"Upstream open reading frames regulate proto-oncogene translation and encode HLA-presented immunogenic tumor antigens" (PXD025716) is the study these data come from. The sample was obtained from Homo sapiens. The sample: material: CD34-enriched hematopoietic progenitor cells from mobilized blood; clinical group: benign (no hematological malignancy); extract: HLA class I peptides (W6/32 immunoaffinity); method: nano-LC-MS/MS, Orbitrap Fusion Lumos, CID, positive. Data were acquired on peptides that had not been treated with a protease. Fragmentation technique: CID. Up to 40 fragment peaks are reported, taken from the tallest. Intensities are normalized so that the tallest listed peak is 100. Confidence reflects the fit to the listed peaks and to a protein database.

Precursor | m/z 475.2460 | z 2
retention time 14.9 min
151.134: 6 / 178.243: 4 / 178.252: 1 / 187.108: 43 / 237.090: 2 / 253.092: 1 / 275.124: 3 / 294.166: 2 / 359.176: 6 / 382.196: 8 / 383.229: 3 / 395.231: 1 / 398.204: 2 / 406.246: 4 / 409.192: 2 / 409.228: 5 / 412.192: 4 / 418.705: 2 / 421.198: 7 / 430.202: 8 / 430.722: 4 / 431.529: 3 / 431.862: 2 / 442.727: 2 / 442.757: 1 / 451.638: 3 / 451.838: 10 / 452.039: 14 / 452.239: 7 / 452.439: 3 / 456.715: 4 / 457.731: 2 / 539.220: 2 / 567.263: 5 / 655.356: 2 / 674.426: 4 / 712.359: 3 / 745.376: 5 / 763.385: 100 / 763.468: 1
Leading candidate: RHDGTPVPA (99%)
Modifications: none | Monoisotopic mass: 948.4777 Da | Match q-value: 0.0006 | Observed mass: 948.477 Da
Assigned peaks:
y2 187.108
int HD 253.092
b2 294.166
b7^2+ 382.196
y4 383.229
int TPVP 395.231
b3 409.192
b8^2+ 430.722
b5 567.263
b7-18 745.376
b7 763.385